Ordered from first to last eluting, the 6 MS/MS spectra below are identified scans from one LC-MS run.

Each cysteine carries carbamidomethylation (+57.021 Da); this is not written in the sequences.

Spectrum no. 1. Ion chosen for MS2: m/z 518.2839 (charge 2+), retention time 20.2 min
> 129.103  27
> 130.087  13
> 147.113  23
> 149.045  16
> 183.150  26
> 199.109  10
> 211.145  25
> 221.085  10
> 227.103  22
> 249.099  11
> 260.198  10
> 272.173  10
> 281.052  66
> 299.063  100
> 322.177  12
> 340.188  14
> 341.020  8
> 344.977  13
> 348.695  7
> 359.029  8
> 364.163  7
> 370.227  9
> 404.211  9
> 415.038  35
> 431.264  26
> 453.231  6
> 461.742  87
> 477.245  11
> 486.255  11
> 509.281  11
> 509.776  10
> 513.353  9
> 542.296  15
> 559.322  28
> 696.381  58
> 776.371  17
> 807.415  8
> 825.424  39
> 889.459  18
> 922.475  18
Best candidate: LPEHQGNLK (0.99)
Precursor mass error: +2.3 ppm
Identified fragments:
> 129.103  27 <y1-H2O>
> 130.087  13 <y1-NH3>
> 147.113  23 <y1>
> 149.045  16 <none>
> 183.150  26 <a2>
> 199.109  10 <int. PE-CO>
> 211.145  25 <b2>
> 221.085  10 <none>
> 227.103  22 <int. PE>
> 249.099  11 <none>
> 260.198  10 <y2>
> 272.173  10 <none>
> 281.052  66 <none>
> 299.063  100 <none>
> 322.177  12 <b3-H2O>
> 340.188  14 <b3>
> 341.020  8 <none>
> 344.977  13 <none>
> 348.695  7 <y6^2>
> 359.029  8 <none>
> 364.163  7 <int. PEH>
> 370.227  9 <none>
> 404.211  9 <y7-H2O^2>
> 415.038  35 <none>
> 431.264  26 <y4>
> 453.231  6 <y8-NH3^2>
> 461.742  87 <y8^2>
> 477.245  11 <b4>
> 486.255  11 <none>
> 509.281  11 <precursor-H2O^2>
> 509.776  10 <precursor-NH3^2>
> 513.353  9 <none>
> 542.296  15 <y5-NH3>
> 559.322  28 <y5>
> 696.381  58 <y6>
> 776.371  17 <b7>
> 807.415  8 <y7-H2O>
> 825.424  39 <y7>
> 889.459  18 <b8>
> 922.475  18 <y8>

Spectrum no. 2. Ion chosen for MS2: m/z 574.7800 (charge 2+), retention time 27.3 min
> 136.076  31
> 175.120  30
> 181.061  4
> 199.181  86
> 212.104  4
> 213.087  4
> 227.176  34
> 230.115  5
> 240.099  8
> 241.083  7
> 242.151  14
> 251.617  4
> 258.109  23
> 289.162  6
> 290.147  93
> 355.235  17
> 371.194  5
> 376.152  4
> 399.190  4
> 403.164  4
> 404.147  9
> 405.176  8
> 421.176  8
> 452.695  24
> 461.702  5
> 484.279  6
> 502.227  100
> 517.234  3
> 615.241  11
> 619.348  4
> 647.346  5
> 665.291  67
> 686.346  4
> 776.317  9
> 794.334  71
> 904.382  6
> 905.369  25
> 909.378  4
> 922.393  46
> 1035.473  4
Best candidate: LLQEYPDDR (0.90)
Precursor mass error: -4.8 ppm
Identified fragments:
> 136.076  31 <immonium Y>
> 175.120  30 <y1>
> 181.061  4 <none>
> 199.181  86 <a2>
> 212.104  4 <none>
> 213.087  4 <int. PD>
> 227.176  34 <b2>
> 230.115  5 <int. QE-CO>
> 240.099  8 <int. QE-H2O>
> 241.083  7 <none>
> 242.151  14 <int. LQ>
> 251.617  4 <y4^2>
> 258.109  23 <int. QE>
> 289.162  6 <none>
> 290.147  93 <y2>
> 355.235  17 <b3>
> 371.194  5 <int. LQE>
> 376.152  4 <int. YPD>
> 399.190  4 <none>
> 403.164  4 <int. QEY-H2O>
> 404.147  9 <none>
> 405.176  8 <y3>
> 421.176  8 <int. QEY>
> 452.695  24 <y7-H2O^2>
> 461.702  5 <y7^2>
> 484.279  6 <b4>
> 502.227  100 <y4>
> 517.234  3 <none>
> 615.241  11 <none>
> 619.348  4 <a5>
> 647.346  5 <b5>
> 665.291  67 <y5>
> 686.346  4 <none>
> 776.317  9 <y6-H2O>
> 794.334  71 <y6>
> 904.382  6 <y7-H2O>
> 905.369  25 <y7-NH3>
> 909.378  4 <none>
> 922.393  46 <y7>
> 1035.473  4 <y8>

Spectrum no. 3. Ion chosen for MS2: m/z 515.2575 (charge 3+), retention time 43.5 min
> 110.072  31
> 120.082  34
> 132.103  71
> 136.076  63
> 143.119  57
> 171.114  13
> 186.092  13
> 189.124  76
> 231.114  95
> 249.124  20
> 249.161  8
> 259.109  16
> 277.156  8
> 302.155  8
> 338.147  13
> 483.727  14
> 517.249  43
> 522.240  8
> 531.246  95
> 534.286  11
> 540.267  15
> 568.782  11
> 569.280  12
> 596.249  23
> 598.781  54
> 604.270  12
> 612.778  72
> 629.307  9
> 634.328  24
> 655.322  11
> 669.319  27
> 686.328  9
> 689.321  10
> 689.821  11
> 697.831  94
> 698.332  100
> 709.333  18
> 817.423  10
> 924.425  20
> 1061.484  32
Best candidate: EFAEHITNHYLGL (0.90)
Precursor mass error: +2.6 ppm
Identified fragments:
> 110.072  31 <immonium H>
> 120.082  34 <immonium F>
> 132.103  71 <y1>
> 136.076  63 <immonium Y>
> 143.119  57 <none>
> 171.114  13 <y2-H2O>
> 186.092  13 <none>
> 189.124  76 <y2>
> 231.114  95 <none>
> 249.124  20 <a2>
> 249.161  8 <int. YL-CO>
> 259.109  16 <b2-H2O>
> 277.156  8 <int. YL>
> 302.155  8 <none>
> 338.147  13 <int. AEH>
> 483.727  14 <none>
> 517.249  43 <none>
> 522.240  8 <none>
> 531.246  95 <b9-H2O^2>
> 534.286  11 <y9^2>
> 540.267  15 <none>
> 568.782  11 <none>
> 569.280  12 <none>
> 596.249  23 <b5-H2O>
> 598.781  54 <none>
> 604.270  12 <none>
> 612.778  72 <b10-H2O^2>
> 629.307  9 <none>
> 634.328  24 <y11^2>
> 655.322  11 <none>
> 669.319  27 <b11-H2O^2>
> 686.328  9 <none>
> 689.321  10 <none>
> 689.821  11 <none>
> 697.831  94 <b12-H2O^2>
> 698.332  100 <b12-H2O^2+i>
> 709.333  18 <b6-H2O>
> 817.423  10 <y7>
> 924.425  20 <b8-H2O>
> 1061.484  32 <b9-H2O>

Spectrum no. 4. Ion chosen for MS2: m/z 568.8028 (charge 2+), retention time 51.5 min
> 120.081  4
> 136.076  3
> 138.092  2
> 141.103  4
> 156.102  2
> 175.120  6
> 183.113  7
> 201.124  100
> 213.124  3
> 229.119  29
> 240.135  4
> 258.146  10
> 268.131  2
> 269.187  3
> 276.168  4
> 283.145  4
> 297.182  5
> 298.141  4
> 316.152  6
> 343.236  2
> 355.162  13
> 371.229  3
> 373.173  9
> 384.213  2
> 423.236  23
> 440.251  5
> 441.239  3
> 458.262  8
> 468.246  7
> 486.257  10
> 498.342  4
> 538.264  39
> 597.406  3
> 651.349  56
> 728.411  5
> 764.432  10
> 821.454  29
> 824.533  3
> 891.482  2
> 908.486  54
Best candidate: DLSGLIDFTR (0.99)
Precursor mass error: +3.3 ppm
Identified fragments:
> 120.081  4 <immonium F>
> 136.076  3 <none>
> 138.092  2 <none>
> 141.103  4 <none>
> 156.102  2 <none>
> 175.120  6 <y1>
> 183.113  7 <none>
> 201.124  100 <a2>
> 213.124  3 <none>
> 229.119  29 <b2>
> 240.135  4 <int. LSG-H2O>
> 258.146  10 <int. LSG>
> 268.131  2 <none>
> 269.187  3 <none>
> 276.168  4 <y2>
> 283.145  4 <none>
> 297.182  5 <none>
> 298.141  4 <b3-H2O>
> 316.152  6 <b3>
> 343.236  2 <none>
> 355.162  13 <b4-H2O>
> 371.229  3 <int. LSGL>
> 373.173  9 <b4>
> 384.213  2 <none>
> 423.236  23 <y3>
> 440.251  5 <none>
> 441.239  3 <none>
> 458.262  8 <a5>
> 468.246  7 <b5-H2O>
> 486.257  10 <b5>
> 498.342  4 <none>
> 538.264  39 <y4>
> 597.406  3 <none>
> 651.349  56 <y5>
> 728.411  5 <none>
> 764.432  10 <y6>
> 821.454  29 <y7>
> 824.533  3 <none>
> 891.482  2 <none>
> 908.486  54 <y8>

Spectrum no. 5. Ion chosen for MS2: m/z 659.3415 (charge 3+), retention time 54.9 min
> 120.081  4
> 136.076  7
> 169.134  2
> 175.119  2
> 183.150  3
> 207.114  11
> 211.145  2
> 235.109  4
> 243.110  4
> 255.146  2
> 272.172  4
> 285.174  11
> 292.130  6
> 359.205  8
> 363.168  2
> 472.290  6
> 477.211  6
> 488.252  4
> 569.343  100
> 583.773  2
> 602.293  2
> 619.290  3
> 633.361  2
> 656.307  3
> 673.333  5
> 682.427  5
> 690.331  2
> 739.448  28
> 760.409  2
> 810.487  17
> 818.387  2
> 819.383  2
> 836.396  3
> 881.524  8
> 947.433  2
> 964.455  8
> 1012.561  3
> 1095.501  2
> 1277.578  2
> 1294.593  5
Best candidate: SFQNPVYQMAAGLPLSPR (0.99)
Precursor mass error: +2.1 ppm
Identified fragments:
> 120.081  4 <immonium F>
> 136.076  7 <immonium Y>
> 169.134  2 <none>
> 175.119  2 <y1>
> 183.150  3 <int. LP-CO>
> 207.114  11 <a2>
> 211.145  2 <int. LP>
> 235.109  4 <b2>
> 243.110  4 <int. QN>
> 255.146  2 <y2-NH3>
> 272.172  4 <y2>
> 285.174  11 <y5^2>
> 292.130  6 <int. YQ>
> 359.205  8 <y3>
> 363.168  2 <b3>
> 472.290  6 <y4>
> 477.211  6 <b4>
> 488.252  4 <int. PVYQ>
> 569.343  100 <y5>
> 583.773  2 <none>
> 602.293  2 <none>
> 619.290  3 <int. PVYQM>
> 633.361  2 <none>
> 656.307  3 <b6-NH3>
> 673.333  5 <b6>
> 682.427  5 <y6>
> 690.331  2 <int. PVYQMA>
> 739.448  28 <y7>
> 760.409  2 <none>
> 810.487  17 <y8>
> 818.387  2 <b7-H2O>
> 819.383  2 <none>
> 836.396  3 <b7>
> 881.524  8 <y9>
> 947.433  2 <b8-NH3>
> 964.455  8 <b8>
> 1012.561  3 <y10>
> 1095.501  2 <b9>
> 1277.578  2 <none>
> 1294.593  5 <b12>

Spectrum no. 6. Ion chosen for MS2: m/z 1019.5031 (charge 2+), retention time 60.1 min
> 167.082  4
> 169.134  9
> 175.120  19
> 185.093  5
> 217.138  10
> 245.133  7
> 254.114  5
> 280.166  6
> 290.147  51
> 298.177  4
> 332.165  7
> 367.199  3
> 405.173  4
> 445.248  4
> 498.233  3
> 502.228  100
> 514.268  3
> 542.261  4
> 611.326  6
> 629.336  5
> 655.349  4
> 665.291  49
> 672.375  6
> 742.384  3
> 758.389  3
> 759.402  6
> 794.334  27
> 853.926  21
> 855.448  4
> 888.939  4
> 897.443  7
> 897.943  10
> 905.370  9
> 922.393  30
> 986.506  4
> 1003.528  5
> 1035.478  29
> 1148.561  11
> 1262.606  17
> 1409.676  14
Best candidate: IMSPSLFNLLQEYPDDR (0.99)
Precursor mass error: +1.9 ppm
Identified fragments:
> 167.082  4 <int. SP-H2O>
> 169.134  9 <none>
> 175.120  19 <y1>
> 185.093  5 <int. SP>
> 217.138  10 <a2>
> 245.133  7 <b2>
> 254.114  5 <none>
> 280.166  6 <int. PSL-H2O>
> 290.147  51 <y2>
> 298.177  4 <int. PSL>
> 332.165  7 <b3>
> 367.199  3 <none>
> 405.173  4 <y3>
> 445.248  4 <int. PSLF>
> 498.233  3 <none>
> 502.228  100 <y4>
> 514.268  3 <none>
> 542.261  4 <none>
> 611.326  6 <b6-H2O>
> 629.336  5 <b6>
> 655.349  4 <none>
> 665.291  49 <y5>
> 672.375  6 <int. PSLFNL>
> 742.384  3 <none>
> 758.389  3 <b7-H2O>
> 759.402  6 <none>
> 794.334  27 <y6>
> 853.926  21 <y14^2>
> 855.448  4 <none>
> 888.939  4 <none>
> 897.443  7 <y15^2>
> 897.943  10 <y15^2+i>
> 905.370  9 <y7-NH3>
> 922.393  30 <y7>
> 986.506  4 <b9-NH3>
> 1003.528  5 <b9>
> 1035.478  29 <y8>
> 1148.561  11 <y9>
> 1262.606  17 <y10>
> 1409.676  14 <y11>

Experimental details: The biological material was derived from Homo sapiens. Method used for fragmentation: HCD.